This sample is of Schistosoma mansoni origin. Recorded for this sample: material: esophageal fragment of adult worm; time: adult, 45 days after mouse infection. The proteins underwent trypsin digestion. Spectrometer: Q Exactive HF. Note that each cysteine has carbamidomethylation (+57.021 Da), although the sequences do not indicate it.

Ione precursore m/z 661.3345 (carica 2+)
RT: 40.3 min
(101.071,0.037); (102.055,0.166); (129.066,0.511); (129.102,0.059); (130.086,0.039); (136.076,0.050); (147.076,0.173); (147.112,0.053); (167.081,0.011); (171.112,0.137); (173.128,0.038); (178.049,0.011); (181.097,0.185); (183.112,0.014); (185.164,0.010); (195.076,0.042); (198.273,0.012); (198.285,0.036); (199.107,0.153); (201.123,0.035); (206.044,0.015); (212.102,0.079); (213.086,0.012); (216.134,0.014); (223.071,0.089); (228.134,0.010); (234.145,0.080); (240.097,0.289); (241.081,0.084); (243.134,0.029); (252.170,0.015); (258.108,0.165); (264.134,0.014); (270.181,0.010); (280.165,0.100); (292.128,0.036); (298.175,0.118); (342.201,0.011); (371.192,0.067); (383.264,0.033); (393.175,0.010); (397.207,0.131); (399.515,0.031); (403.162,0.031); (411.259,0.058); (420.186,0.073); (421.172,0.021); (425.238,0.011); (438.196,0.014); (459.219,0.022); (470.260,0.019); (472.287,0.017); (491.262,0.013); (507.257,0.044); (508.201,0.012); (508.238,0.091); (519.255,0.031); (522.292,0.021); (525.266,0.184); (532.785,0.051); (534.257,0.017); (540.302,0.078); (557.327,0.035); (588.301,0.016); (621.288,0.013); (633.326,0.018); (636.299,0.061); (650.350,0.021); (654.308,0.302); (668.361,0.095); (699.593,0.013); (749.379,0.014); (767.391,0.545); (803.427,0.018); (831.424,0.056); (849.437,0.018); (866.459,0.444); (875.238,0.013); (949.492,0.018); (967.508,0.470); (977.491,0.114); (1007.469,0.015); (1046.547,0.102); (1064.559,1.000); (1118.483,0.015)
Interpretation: EQPTVLEQYSK
Confidence: 99%
Mods: none
Formula: C58H92N14O21
Error: -1.3 ppm
Intensity explained: 78%
Bond coverage: 9 of 10
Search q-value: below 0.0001
Taxon: Schistosoma mansoni
Observed mass: 1320.654 Da
Order not shown by the fragments: E1-Q2
Fragment assignments: 1064.559 = y9, 767.391 = y6, 967.508 = y8, 866.459 = y7, 654.308 = y5, 240.097 = b2-18, 181.097 = internal-PT-18, 525.266 = y4, 102.055 = a1, 258.108 = b2, 199.107 = internal-PT, 171.112 = internal-PT-28, 397.207 = y3, 298.175 = internal-PTV, 1046.547 = y9-18, 280.165 = internal-PTV-18, 668.361 = b6, 508.238 = y4-17, 241.081 = b2-17, 234.145 = y2, 540.302 = internal-PTVLE, 371.192 = internal-LEQ, 636.299 = y5-18, 129.102 = y1-18, 411.259 = internal-PTVL, 147.112 = y1, 532.785 = y9(2+), 136.076 = Y immonium, 507.257 = y4-18, 130.086 = y1-17, 173.128 = internal-TV-28, 101.071 = Q immonium, 292.128 = internal-QY, 201.123 = internal-TV, 403.162 = internal-EQY-18, 243.134 = internal-LE, 421.172 = internal-EQY, 650.350 = b6-18, 470.260 = internal-VLEQ, 949.492 = y8-18, 849.437 = y7-17, 534.257 = internal-LEQY, 588.301 = y10-17(2+), 749.379 = y6-18, 216.134 = y2-18, 438.196 = b4-18, 183.112 = internal-TV-18, 264.134 = internal-QY-28, 508.201 = internal-EQYS, 342.201 = internal-VLE